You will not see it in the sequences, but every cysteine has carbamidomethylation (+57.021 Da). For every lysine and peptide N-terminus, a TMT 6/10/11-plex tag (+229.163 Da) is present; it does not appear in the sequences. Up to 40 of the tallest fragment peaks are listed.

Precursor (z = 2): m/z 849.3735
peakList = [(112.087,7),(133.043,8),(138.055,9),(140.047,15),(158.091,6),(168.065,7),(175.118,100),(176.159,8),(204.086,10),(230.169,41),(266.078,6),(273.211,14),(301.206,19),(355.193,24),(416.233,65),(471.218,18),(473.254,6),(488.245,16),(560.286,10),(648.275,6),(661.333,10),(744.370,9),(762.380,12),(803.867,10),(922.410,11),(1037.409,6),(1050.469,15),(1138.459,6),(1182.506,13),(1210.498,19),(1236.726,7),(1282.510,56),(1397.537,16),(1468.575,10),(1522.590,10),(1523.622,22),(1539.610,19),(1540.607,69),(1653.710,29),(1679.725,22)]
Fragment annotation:
R-NH3 immonium: 112.087
C(cam) immonium: 133.043
y1-NH3: 158.091
y1: 175.118
intact tag: 230.169
a1: 273.211
b1: 301.206
b2: 416.233
y4-NH3: 471.218
b3: 473.254
y4: 488.245
b4: 560.286
y5: 648.275
b5: 661.333
b6-H2O: 744.370
b6: 762.380
b7: 922.410
y8: 1037.409
b8: 1050.469
y9: 1138.459
a9: 1182.506
b9: 1210.498
y11: 1282.510
y12: 1397.537
b12: 1523.622
Best candidate: ADGSTTCQCPTDR, 0.99
Modified residues: only the fixed ones; Molecular formula: C62[13C]4H109N20[15N]O27S2; Calculated monoisotopic mass: 1696.7348 Da; Precursor mass error: -1.4 ppm; Matched intensity: 67%; Cleavages seen: 10 of 12; Precursor neutral mass: 1696.732 Da

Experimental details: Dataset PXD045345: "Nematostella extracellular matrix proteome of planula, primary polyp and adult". Sampled organism(s): Nematostella vectensis. Sample details: material: decellularized mesoglea (extracellular matrix). The proteins had been digested by trypsin. Run on Q Exactive.